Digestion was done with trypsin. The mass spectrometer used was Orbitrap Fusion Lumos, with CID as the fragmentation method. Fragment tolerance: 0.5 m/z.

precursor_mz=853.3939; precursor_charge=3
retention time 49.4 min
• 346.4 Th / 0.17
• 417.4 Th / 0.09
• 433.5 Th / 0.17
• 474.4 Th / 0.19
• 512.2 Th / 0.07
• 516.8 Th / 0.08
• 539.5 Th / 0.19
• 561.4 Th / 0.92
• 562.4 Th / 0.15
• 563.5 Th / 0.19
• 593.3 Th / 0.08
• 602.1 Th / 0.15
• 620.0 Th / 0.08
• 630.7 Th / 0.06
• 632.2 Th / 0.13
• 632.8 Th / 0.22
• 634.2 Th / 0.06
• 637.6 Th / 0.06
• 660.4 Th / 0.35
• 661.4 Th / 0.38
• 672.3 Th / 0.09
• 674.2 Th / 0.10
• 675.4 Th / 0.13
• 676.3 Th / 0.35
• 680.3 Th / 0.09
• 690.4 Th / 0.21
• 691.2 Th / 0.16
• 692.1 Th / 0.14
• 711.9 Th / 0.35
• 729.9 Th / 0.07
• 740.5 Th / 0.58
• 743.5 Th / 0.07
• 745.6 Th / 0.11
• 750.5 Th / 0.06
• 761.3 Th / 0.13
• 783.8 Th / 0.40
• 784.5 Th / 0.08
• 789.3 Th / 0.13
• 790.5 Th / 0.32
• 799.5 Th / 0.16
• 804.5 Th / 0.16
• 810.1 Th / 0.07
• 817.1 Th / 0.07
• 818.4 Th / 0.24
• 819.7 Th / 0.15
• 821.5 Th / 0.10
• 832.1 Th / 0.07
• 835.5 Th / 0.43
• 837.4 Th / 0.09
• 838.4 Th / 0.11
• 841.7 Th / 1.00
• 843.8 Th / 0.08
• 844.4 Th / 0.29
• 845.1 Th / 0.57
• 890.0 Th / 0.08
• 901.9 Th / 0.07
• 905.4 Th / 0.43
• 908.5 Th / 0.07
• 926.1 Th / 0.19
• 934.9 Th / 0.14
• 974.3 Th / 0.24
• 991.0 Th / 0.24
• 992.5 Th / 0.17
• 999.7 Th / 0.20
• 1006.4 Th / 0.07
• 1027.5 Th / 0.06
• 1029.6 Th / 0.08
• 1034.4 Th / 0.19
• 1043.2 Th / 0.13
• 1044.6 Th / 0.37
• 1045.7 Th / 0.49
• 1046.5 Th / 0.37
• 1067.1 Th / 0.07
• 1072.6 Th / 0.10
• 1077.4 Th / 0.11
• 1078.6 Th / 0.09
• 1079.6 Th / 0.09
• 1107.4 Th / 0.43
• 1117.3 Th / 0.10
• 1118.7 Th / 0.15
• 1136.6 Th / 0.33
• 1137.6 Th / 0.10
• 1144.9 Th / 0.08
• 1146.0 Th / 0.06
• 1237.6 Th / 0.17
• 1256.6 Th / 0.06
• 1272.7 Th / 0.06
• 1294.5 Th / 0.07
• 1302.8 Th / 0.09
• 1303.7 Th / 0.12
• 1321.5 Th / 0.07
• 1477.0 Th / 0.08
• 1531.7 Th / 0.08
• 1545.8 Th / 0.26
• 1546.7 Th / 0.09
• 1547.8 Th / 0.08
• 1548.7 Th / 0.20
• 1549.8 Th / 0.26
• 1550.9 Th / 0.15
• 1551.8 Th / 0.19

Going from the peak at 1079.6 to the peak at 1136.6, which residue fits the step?
With a residue mass of 57.0, glycine (G) matches the gap of 57.0.

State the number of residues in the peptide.
Length: 26 residues.

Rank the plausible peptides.
(tmtpro)-SLDGLSEAC(cam)GGAGSSGSAESGAGGGR
Conf.: confident, 99%
Could also be: none in contention

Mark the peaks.
346.4 -> y4, 417.4 -> y5, 474.4 -> y6, 561.4 -> y7, 562.4 -> y7 13C, 632.8 -> y16²⁺, 661.4 -> y17²⁺, 672.3 -> y8-H2O, 690.4 -> y8, 740.5 -> b13²⁺, 743.5 -> y9-H2O, 761.3 -> y9, 783.8 -> b14²⁺, 790.5 -> b5, 841.7 -> y20²⁺, 905.4 -> y11, 926.1 -> b18-H2O²⁺, 934.9 -> b18²⁺, 992.5 -> y12, 999.7 -> b19²⁺, 1006.4 -> b7, 1027.5 -> y24²⁺, 1043.2 -> b20²⁺, 1079.6 -> y13, 1107.4 -> b22²⁺, 1136.6 -> y14, 1137.6 -> y14 13C, 1237.6 -> b9, 1294.5 -> b10, 1321.5 -> y17

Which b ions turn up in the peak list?
b5, b7, b9, b10, b13, b14, b18, b19, b20 and b22.

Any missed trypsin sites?
Count: 0.

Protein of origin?
BLOC-1-related complex subunit 6 (BORCS6, Q96GS4), residues 168 to 193.

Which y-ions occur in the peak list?
y4, y5, y6, y7, y8, y9, y11, y12, y13, y14, y16, y17, y20 and y24.